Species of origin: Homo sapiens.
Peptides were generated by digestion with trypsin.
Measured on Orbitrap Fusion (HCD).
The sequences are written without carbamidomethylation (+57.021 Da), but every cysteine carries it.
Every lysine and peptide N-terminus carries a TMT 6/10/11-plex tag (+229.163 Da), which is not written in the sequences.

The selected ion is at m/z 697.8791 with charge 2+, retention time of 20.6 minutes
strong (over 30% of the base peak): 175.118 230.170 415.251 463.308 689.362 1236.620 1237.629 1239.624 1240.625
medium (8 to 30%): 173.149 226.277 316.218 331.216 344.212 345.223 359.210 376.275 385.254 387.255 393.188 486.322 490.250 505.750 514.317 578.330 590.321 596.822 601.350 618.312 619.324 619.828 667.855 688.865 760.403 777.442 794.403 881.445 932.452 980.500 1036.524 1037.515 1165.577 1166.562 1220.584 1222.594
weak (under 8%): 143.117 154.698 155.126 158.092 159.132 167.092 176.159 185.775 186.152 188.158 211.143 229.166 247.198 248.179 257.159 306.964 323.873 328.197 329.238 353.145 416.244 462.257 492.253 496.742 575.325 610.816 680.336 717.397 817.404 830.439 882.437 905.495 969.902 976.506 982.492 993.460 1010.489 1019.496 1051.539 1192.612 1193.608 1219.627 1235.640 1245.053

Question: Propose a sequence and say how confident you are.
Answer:
- NAVSSEDSK 99%

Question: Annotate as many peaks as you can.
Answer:
mz,ion
230.170,whole tag
316.218,a1
344.212,b1
376.275,y1
387.255,a2
415.251,b2
463.308,y2
486.322,a3
514.317,b3
578.330,y3
601.350,b4
688.865,parent-H2O 2+
689.362,parent-NH3 2+
794.403,y5
881.445,y6
932.452,b7
980.500,y7
1019.496,b8
1051.539,y8

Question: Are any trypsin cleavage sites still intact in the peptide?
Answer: No site was missed.

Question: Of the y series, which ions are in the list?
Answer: y1, y2, y3, y5, y6, y7 and y8.

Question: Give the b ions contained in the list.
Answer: b1, b2, b3, b4, b7 and b8.

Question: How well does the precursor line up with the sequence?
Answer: The error is -1.3 ppm, given a calculated m/z of 697.8800.